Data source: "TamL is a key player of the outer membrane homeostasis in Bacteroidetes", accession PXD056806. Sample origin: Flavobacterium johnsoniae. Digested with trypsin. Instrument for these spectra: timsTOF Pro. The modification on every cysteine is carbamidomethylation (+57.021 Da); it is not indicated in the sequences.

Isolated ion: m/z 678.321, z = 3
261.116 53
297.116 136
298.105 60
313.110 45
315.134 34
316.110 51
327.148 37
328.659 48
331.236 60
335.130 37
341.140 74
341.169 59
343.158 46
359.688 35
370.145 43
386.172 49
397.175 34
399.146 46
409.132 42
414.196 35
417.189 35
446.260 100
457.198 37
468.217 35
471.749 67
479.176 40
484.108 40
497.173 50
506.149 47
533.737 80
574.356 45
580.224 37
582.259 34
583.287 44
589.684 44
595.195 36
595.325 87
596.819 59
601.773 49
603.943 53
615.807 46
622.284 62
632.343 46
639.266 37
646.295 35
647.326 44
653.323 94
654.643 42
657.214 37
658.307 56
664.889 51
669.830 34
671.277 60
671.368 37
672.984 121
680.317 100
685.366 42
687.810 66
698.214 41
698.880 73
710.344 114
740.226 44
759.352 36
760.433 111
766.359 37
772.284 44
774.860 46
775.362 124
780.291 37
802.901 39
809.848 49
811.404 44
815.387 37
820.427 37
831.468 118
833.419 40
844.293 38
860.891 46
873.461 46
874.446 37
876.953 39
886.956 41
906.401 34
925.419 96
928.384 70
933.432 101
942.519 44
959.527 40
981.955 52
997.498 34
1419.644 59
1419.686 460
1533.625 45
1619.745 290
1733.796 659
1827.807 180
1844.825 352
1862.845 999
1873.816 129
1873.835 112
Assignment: AVENAEDDTEQAWKDLAK
Probability correct: 99%
Mods: none
Explained intensity: 47%
Backbone bonds with an ion: 13 of 17
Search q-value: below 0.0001
Protein match: N-acetylmuramic acid 6-phosphate etherase (murQ, A0A1M5J499)
Organism: Flavobacterium johnsoniae
Neutral mass: 2031.941 Da
Order taken from the database: T9-E10, L16-K18
Peak annotations: 1862.845 is y16, 1733.796 is y15, 1419.686 is y12, 1844.825 is y16-H2O, 1619.745 is y14, 831.468 is y7, 710.344 is y12++, 760.433 is y6, 446.260 is y4, 595.325 is y10++, 471.749 is y8-NH3++, 331.236 is y3, 774.860 is y13++, 343.158 is internal-VEN, 574.356 is y5, 942.519 is y8-NH3, 654.643 is y17+++, 959.527 is y8, 766.359 is y13-NH3++, 414.196 is b4, 468.217 is b5-NH3, 397.175 is b4-NH3